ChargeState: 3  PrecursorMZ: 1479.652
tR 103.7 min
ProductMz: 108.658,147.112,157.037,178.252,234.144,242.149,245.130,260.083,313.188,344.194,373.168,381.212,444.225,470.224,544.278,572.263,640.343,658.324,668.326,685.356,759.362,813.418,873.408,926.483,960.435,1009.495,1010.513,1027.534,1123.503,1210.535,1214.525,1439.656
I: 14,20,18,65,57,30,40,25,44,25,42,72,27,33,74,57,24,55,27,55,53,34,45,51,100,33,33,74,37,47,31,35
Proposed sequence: GSDLQAIQLTPISGDYSTYVMADNNNNDNDSYSNTNYFSK (high)
Mods: none; Monoisotopic mass: 4435.9299 Da; Cleavages seen: 17 of 39; Precursor neutral mass: 4435.934 Da; Stretches of unproven order: G1-D3, Q5-A6, P11-D30
Fragment annotation: y8 = 960.435 | y4 = 544.278 | b10 = 1027.534 | y3 = 381.212 | y2 = 234.144 | b6 = 572.263 | y5 = 658.324 | b7 = 685.356 | y6 = 759.362 | b9 = 926.483 | y10 = 1210.535 | y7 = 873.408 | b4 = 373.168 | y9 = 1123.503 | b8 = 813.418 | int(PISGD) = 470.224 | b10-NH3 = 1010.513 | int(LQ) = 242.149 | b7-NH3 = 668.326 | b3 = 260.083 | y1 = 147.112

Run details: Digestion was done with trypsin. Ions fragmented via HCD.